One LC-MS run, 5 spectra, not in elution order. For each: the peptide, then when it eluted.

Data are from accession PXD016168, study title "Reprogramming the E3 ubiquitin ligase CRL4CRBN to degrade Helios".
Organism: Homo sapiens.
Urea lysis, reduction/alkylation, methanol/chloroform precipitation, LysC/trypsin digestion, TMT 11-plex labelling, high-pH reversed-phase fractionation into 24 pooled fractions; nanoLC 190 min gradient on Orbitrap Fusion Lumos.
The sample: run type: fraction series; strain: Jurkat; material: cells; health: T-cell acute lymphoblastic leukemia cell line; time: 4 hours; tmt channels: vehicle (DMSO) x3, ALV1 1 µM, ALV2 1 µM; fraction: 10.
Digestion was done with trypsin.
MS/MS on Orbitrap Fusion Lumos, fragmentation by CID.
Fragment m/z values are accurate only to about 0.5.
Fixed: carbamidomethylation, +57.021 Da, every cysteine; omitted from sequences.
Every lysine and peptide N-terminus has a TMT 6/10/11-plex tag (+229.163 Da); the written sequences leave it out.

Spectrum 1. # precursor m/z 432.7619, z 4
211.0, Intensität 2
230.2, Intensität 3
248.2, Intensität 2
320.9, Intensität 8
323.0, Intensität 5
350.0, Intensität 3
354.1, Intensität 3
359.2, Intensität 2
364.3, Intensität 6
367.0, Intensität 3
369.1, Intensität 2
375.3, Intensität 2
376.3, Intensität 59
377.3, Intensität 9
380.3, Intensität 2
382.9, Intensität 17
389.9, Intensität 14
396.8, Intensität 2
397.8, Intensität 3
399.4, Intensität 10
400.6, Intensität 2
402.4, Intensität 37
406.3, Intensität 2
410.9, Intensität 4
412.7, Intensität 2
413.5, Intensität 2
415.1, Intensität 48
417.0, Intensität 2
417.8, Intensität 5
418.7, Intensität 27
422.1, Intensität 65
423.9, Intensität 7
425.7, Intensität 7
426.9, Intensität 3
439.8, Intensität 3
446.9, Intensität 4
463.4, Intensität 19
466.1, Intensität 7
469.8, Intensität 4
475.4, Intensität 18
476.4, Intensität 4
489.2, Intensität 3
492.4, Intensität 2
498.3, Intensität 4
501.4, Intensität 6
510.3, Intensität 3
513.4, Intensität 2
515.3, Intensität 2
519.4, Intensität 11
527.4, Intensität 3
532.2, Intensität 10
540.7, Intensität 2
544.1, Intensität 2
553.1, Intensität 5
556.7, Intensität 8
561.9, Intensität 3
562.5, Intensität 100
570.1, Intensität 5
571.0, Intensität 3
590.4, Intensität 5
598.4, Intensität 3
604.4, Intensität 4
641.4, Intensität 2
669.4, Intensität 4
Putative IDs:
  TKDPTHDVK [very high, 99%]
Fragment matches: 376.3: y1 | 415.1: y5 2+ | 402.4: b3 2+ | 418.7: b7 3+ | 463.4: y6 2+ | 475.4: y2 | 377.3: y1 isotope | 590.4: y3 | 476.4: y2 isotope
Recorded at 16.0 min

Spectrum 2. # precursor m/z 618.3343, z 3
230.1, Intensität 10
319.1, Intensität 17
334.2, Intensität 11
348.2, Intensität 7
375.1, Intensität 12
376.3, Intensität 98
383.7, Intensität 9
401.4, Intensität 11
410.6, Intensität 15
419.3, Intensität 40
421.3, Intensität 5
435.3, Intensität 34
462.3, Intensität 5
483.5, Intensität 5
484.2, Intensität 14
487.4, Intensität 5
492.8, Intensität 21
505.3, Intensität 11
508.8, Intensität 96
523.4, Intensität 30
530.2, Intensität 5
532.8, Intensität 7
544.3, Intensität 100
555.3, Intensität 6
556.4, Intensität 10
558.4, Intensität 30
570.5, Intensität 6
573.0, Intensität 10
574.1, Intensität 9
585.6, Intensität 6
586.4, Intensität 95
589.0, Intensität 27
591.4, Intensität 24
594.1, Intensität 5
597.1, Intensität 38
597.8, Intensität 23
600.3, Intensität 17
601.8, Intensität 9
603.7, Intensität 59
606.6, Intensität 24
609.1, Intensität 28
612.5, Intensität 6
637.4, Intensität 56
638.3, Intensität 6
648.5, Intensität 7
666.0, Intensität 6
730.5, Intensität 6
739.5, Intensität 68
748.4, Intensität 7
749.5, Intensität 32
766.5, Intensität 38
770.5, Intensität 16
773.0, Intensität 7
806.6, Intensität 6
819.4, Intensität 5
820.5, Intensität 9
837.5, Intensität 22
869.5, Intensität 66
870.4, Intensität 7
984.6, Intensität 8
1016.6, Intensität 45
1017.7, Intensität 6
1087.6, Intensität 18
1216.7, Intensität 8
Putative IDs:
  TGVAPDVFAENM[Oxidation]K [very high, 99%]
Fragment matches: 544.3: b9 2+ | 376.3: y1 | 508.8: b8 2+ | 739.5: b12 2+ | 869.5: b7 | 637.4: y3 | 1016.6: b8 | 419.3: y5 2+ | 766.5: y4 | 435.3: b7 2+ | 749.5: y4-NH3 | 558.4: b4 | 523.4: y2 | 609.1: b10 2+ | 837.5: y5 | 492.8: y6 2+ | 1087.6: b9 | 319.1: y3 2+ | 770.5: b6 | 505.3: y2-H2O | 383.7: y4 2+ | 820.5: y5-NH3 | 1216.7: b10 | 984.6: y6 | 748.4: y4-H2O | 870.4: b7 isotope | 648.5: y9 2+ | 666.0: b11 2+ | 1017.7: b8 isotope | 612.5: precursor-H2O 3+ | 730.5: b12-H2O 2+ | 638.3: y3 isotope | 487.4: b3 | 819.4: y5-H2O
Recorded at 92.7 min

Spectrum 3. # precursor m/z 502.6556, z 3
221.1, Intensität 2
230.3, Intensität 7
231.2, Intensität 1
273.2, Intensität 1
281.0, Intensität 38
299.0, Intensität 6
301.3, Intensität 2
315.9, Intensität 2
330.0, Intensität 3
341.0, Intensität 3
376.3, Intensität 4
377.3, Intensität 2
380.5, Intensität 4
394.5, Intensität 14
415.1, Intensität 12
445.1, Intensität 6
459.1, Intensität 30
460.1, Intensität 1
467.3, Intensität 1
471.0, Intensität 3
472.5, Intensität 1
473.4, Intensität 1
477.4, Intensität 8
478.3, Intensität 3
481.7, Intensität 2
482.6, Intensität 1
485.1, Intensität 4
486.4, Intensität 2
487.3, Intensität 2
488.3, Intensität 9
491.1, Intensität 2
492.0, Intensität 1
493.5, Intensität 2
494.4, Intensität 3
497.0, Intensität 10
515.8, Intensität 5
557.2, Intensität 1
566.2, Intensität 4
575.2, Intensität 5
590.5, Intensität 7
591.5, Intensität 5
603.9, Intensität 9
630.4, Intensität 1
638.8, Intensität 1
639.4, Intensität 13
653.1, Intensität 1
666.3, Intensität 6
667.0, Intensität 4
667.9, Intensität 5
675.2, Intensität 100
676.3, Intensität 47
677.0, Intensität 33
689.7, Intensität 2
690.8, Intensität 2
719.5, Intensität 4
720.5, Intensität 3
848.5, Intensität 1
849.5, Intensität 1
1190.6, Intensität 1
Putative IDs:
  AKEEITK [very high, 99%]
Fragment matches: 459.1: b4 2+ | 394.5: b3 2+ | 497.0: precursor-H2O 3+ | 477.4: y2 | 590.5: y3 | 376.3: y1 | 719.5: y4 | 566.2: b6 2+ | 330.0: b2 2+ | 478.3: y2 isotope | 848.5: y5
Recorded at 28.1 min

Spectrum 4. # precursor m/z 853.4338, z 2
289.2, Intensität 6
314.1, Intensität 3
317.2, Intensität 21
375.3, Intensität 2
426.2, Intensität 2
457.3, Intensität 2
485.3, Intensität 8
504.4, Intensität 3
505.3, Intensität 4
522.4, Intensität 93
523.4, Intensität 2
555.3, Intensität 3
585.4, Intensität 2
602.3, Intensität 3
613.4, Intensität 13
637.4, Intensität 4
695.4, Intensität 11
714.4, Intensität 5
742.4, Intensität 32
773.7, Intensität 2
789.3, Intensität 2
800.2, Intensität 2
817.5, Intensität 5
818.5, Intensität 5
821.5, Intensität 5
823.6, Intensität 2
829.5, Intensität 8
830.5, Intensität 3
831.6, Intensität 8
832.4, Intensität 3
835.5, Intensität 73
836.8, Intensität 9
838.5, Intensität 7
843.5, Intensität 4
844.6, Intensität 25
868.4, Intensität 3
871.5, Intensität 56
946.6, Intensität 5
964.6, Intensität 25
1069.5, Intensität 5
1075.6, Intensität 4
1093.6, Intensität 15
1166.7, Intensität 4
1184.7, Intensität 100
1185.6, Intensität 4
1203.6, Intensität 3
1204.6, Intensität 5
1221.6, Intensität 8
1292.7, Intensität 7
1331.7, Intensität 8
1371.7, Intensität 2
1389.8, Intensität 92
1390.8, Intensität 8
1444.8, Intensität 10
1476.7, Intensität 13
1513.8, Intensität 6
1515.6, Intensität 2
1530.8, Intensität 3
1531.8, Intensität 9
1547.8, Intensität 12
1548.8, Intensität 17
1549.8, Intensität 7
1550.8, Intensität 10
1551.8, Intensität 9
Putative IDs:
  SPAQEEPTDFLSR [very high, 99%]
Fragment matches: 1184.7: b9 | 522.4: y4 | 1389.8: y12 | 835.5: y7 | 871.5: b6 | 742.4: b5 | 964.6: y8 | 844.6: precursor-H2O 2+ | 317.2: b1 | 1093.6: y9 | 613.4: b4 | 695.4: y12 2+ | 1444.8: b11 | 1531.8: b12 | 1331.7: b10 | 1390.8: y12 isotope | 485.3: b3 | 1221.6: y10 | 1292.7: y11 | 1513.8: b12-H2O | 289.2: a1 | 817.5: y7-H2O | 946.6: y8-H2O | 714.4: a5 | 1069.5: b8 | 1204.6: y10-NH3 | 1185.6: b9 isotope | 843.5: a6 | 1075.6: y9-H2O | 1166.7: b9-H2O | 637.4: y5 | 505.3: y4-NH3 | 504.4: y4-H2O | 1203.6: y10-H2O | 375.3: y3 | 1371.7: y12-H2O | 523.4: y4 isotope | 585.4: a4 | 457.3: a3
Recorded at 71.2 min

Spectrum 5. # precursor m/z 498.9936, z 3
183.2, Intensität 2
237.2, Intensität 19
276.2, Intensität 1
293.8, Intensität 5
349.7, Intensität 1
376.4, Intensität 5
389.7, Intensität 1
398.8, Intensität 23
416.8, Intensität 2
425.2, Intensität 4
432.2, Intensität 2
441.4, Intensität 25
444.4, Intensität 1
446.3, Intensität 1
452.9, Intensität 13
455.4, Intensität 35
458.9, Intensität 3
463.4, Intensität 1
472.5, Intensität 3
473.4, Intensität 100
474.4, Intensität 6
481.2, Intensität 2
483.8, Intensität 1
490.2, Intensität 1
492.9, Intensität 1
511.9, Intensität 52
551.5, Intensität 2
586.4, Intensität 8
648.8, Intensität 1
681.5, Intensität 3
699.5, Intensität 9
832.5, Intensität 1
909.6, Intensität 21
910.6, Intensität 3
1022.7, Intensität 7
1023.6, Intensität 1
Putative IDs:
  ILEGGPILPK [very high, 99%]
Fragment matches: 473.4: y2 | 511.9: b8 2+ | 455.4: b7 2+ or y2-H2O | 398.8: y5 2+ or b6 2+ | 909.6: b7 | 237.2: y2 2+ | 699.5: b5 or y4 | 586.4: y3 | 1022.7: b8 | 474.4: y2 isotope | 376.4: y1 | 293.8: y3 2+ | 551.5: b9-H2O 2+ | 1023.6: b8 isotope
Recorded at 151.3 min